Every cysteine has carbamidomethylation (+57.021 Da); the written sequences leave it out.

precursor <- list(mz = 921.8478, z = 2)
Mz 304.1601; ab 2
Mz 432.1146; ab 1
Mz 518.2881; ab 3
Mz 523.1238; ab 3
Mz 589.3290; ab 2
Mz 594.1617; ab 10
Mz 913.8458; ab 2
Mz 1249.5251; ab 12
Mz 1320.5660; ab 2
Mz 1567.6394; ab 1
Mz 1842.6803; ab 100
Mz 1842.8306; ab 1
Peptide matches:
1) DCSCAPDCCQAK(hib)ER: about even, 40%
Precursor neutral mass: 1841.681 Da
Labelled peaks:
Mz 304.1601; ab 2; ann y(2)
Mz 432.1146; ab 1; ann n/a
Mz 518.2881; ab 3; ann y(3)
Mz 523.1238; ab 3; ann b(4)
Mz 589.3290; ab 2; ann y(4)
Mz 594.1617; ab 10; ann b(5)
Mz 913.8458; ab 2; ann n/a
Mz 1249.5251; ab 12; ann y(9)
Mz 1320.5660; ab 2; ann y(10)
Mz 1567.6394; ab 1; ann y(12)
Mz 1842.6803; ab 100; ann precursor
Mz 1842.8306; ab 1; ann n/a

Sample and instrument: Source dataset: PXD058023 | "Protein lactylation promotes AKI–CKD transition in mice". In terms of species, the sample is from Mus musculus. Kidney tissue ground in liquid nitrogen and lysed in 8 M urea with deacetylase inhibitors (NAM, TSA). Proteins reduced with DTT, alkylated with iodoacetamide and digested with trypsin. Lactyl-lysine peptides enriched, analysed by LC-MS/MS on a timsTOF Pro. Experimental condition: material: kidney. Digestion protease: trypsin. Acquisition instrument: timsTOF Pro. The software merged each recognised isotope cluster into one peak at charge 1.